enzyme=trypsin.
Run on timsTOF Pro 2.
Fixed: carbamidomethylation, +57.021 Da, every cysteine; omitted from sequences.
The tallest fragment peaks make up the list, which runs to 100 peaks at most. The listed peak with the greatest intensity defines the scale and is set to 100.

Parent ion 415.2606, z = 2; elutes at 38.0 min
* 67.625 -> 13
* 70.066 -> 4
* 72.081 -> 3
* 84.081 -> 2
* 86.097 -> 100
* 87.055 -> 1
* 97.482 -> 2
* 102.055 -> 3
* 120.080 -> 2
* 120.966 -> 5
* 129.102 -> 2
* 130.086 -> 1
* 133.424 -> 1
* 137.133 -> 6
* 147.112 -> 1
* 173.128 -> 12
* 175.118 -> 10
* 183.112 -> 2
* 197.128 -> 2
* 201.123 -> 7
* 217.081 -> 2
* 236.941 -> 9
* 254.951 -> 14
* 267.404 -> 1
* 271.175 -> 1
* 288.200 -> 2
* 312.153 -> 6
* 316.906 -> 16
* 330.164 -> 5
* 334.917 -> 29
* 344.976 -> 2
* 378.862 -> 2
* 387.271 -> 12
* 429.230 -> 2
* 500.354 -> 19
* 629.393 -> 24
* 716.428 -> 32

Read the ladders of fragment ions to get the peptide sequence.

The neutral mass calculated from the precursor m/z 415.2606 and charge 2+ is 828.507 Da.

y ions: C-terminus first, starting mass water plus a proton (19.018):
y1 175.118: +156.100 = R
y2 288.200: +113.082 = L/I
y3 387.271: +99.071 = V
y4 500.354: +113.083 = L/I
y5 629.393: +129.039 = E
y6 716.428: +87.035 = S
MH+ minus the last y ion: 113.09 = L/I

b ions: N-terminus first, starting mass one proton (1.007):
b2 201.123: +200.116 = a gap that may be L/I + S, or T + V (this step gives no order)
b3 330.164: +129.041 = E

The peptide comes out as ISEIVLR, calculated mass 828.507 Da. The ladders do not distinguish L from I.

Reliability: near certain, 98%
Interpreted peaks: 86.097: imm. L/I | 716.428: y6+ | 629.393: y5+ | 500.354: y4+ | 387.271: y3+ | 173.128: a2+ | 175.118: y1+ | 201.123: b2+ | 312.153: b3-H2O+ | 330.164: b3+ | 102.055: imm. E | 72.081: imm. V | 288.200: y2+ | 183.112: b2-H2O+ | 217.081: internal SE | 429.230: internal SEIV | 271.175: y2-NH3+